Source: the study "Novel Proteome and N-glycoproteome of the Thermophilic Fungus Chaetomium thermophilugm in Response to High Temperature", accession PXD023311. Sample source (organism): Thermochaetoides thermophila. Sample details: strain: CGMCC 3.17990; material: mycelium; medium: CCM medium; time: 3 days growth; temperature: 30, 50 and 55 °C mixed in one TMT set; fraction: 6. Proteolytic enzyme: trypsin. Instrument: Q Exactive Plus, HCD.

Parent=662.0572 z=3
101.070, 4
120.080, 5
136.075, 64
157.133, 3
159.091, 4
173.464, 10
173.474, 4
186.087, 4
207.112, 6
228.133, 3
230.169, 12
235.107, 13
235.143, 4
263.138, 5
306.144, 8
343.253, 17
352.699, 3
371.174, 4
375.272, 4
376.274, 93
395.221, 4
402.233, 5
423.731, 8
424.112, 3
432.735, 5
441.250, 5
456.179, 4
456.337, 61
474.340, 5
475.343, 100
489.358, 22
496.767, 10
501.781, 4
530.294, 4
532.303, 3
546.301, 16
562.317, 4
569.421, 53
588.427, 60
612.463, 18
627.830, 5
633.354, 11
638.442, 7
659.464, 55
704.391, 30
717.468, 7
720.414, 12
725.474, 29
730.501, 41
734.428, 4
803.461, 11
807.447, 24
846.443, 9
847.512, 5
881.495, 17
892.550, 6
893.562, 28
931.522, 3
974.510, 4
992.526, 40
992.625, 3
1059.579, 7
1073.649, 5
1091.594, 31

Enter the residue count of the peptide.
Length: 14 residues.

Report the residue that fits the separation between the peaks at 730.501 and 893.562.
The interval measures 163.061 and matches tyrosine (Y), residue mass 163.063.

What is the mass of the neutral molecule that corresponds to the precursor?
Multiplying (m/z − 1.00728) by 3 gives a neutral mass of 1983.150 Da.

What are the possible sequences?
(tmt)-LILC(triox)SGQVYAALVK(tmt)
Chance of being right: 0.90

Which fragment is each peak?
imm. Q 101.070, imm. Y 136.075, internal GQ 186.087, internal YA-CO 207.112, internal QV 228.133, cleaved tag 230.169, internal YA 235.107, internal VY-CO 235.143, internal VY 263.138, internal YAA 306.144, b1 343.253, y1 376.274, internal C(triox)SGQ 424.112, b2 456.337, y2 475.343, b3 569.421, y3 588.427, y4 659.464, b4 720.414, y5 730.501, b5 807.447, y6 893.562, b7-H2O 974.510, b7 992.526, y7 992.625, b8 1091.594

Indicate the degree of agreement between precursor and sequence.
By calculation the m/z is 662.0566, which means an error of +0.9 ppm.